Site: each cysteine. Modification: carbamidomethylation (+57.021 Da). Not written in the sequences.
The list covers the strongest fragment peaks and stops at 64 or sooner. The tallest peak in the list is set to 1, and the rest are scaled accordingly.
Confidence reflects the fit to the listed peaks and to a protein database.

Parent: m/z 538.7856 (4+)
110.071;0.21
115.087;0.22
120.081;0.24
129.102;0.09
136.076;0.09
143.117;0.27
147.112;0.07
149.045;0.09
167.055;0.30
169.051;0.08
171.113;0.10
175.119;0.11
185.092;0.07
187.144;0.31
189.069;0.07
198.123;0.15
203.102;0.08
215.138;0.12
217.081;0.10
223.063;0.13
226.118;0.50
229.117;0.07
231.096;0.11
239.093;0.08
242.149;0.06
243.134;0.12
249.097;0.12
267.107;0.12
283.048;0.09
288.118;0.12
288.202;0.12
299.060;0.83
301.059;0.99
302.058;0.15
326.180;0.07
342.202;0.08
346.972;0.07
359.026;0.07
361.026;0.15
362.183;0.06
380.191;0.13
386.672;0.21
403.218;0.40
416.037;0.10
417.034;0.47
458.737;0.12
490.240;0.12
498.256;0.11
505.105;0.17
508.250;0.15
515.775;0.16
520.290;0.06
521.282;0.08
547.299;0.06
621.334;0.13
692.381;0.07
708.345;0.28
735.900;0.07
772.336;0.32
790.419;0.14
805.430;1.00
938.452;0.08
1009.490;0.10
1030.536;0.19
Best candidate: EHLQLTTDAIPQPGPHEIR
Match probability: 0.99
Formula: C94H150N28O30
Calculated monoisotopic mass: 2151.1073 Da
Intensity explained: 30%
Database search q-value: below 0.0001
Peaks accounted for:
y1	175.119
y2	288.202
y5++	326.180
y7	805.430
y7++	403.218
y9	1030.536
y9++	515.775
b2	267.107
b3	380.191
b4	508.250
b5	621.334
b8	938.452
b9	1009.490
y8-NH3++	458.737
b2-H2O	249.097
b3-H2O	362.183
b4-H2O	490.240
int TDA	288.118
imm. H	110.071

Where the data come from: Enzymatic digestion was performed using trypsin. Acquisition details: instrument Q Exactive, fragmentation HCD.